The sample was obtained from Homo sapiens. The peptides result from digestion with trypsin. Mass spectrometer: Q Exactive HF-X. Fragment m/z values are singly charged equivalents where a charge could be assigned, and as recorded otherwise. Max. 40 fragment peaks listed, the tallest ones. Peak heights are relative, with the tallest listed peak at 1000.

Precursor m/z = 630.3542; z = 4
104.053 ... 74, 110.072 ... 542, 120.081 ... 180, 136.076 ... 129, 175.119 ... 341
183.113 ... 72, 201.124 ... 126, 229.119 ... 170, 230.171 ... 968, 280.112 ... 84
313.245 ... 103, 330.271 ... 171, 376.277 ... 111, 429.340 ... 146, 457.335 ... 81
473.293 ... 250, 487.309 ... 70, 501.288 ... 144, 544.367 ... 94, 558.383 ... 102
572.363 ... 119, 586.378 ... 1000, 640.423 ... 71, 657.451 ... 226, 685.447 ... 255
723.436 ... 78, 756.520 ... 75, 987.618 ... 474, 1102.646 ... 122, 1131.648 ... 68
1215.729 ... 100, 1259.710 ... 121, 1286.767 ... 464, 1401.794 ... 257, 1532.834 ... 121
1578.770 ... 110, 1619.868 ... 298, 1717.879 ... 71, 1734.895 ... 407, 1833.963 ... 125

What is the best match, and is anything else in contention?
#1 LDK[TMT6plex]VVDSMDALDK[TMT6plex]VVQER: 99%

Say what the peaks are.
b3: 586.378
intact tag: 230.171
y6: 987.618
y9: 1286.767
y13: 1734.895
y1: 175.119
y12: 1619.868
y10: 1401.794
b4: 685.447
internal-DK[TMT6plex]: 473.293
a4: 657.451
b2: 229.119
internal-K[TMT6plex]V-CO: 429.340
a2: 201.124
y14: 1833.963
y7: 1102.646
y11: 1532.834
precursor²⁺: 1259.710
internal-DK[TMT6plex]V: 572.363
a3: 558.383
y8: 1215.729
internal-K[TMT6plex]V: 457.335
immonium M: 104.053
y13-NH3: 1717.879

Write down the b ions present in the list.
b2, b3 and b4.